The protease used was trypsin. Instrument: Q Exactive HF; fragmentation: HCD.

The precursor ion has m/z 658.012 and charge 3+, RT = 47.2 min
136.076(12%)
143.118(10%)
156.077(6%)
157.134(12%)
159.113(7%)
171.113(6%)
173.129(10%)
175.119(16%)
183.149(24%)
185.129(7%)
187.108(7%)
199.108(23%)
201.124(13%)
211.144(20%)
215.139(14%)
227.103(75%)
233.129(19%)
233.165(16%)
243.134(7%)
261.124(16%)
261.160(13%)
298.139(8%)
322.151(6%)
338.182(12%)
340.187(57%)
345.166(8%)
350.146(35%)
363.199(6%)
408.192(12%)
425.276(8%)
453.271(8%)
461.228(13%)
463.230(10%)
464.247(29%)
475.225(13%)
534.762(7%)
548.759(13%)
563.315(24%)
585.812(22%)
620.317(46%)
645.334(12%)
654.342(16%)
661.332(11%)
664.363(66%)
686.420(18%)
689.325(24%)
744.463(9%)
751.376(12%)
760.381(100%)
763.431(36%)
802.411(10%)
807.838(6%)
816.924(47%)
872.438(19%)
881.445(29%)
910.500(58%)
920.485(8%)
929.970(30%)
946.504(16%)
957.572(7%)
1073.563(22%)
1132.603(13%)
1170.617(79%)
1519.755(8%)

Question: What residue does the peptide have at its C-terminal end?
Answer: Arginine, written R.

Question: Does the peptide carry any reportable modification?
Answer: No, none.

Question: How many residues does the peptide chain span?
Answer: 17 residues in total.

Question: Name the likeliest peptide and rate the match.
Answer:
#1 LPEIPDHPYFVTVTTSR (confidence 99%)

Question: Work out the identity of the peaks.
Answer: 136.076 (imm Y), 173.129 (int VT-CO), 175.119 (y1), 183.149 (a2), 199.108 (int PE-CO), 201.124 (int VT), 211.144 (b2), 215.139 (int EI-CO), 227.103 (int PE), 233.129 (int PY-CO), 243.134 (int EI), 261.124 (int PY), 340.187 (b3), 350.146 (int PDH), 363.199 (y3), 408.192 (int PYF), 425.276 (a4), 453.271 (b4), 463.230 (int IPDH), 464.247 (y4), 563.315 (y5), 585.812 (y10²⁺), 620.317 (y16³⁺), 645.334 (y11-H2O²⁺), 654.342 (y11²⁺), 664.363 (y6), 689.325 (int PEIPDH), 751.376 (y13-H2O²⁺), 760.381 (y13²⁺), 763.431 (y7), 802.411 (b7), 816.924 (y14²⁺), 872.438 (y15-H2O²⁺), 881.445 (y15²⁺), 910.500 (y8), 929.970 (y16²⁺), 1073.563 (y9), 1170.617 (y10), 1519.755 (y13)